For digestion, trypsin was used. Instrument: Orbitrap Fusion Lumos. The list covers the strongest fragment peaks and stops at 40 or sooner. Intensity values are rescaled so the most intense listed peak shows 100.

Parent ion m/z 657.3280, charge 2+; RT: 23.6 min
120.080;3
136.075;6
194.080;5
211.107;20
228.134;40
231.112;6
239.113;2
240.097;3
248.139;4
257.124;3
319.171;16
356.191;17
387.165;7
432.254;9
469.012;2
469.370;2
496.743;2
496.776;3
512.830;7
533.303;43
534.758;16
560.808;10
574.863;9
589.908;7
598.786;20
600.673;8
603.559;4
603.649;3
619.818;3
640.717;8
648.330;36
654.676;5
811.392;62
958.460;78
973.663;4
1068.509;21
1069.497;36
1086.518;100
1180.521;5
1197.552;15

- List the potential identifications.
  VQQFYDTLGSR (very high, 99%)

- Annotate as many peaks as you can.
  319.171 -> y3, 432.254 -> y4, 533.303 -> y5, 648.330 -> y6, 811.392 -> y7, 958.460 -> y8, 1086.518 -> y9, 228.134 -> b2, 356.191 -> b3, 1068.509 -> y9-H2O, 1069.497 -> y9-NH3, 534.758 -> y9-H2O²⁺, 1197.552 -> y10-NH3, 598.786 -> y10-H2O²⁺, 211.107 -> b2-NH3, 257.124 -> internal QQ, 120.080 -> immonium F, 136.075 -> immonium Y

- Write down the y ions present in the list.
  y3, y4, y5, y6, y7, y8 and y9.

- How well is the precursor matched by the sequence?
  The theoretical m/z is 657.3279, which gives an error of +0.2 ppm.

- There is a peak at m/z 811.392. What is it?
  The ion observed at m/z 811.392 is y7. It represents the last 7 residues (YDTLGSR), charge 1+.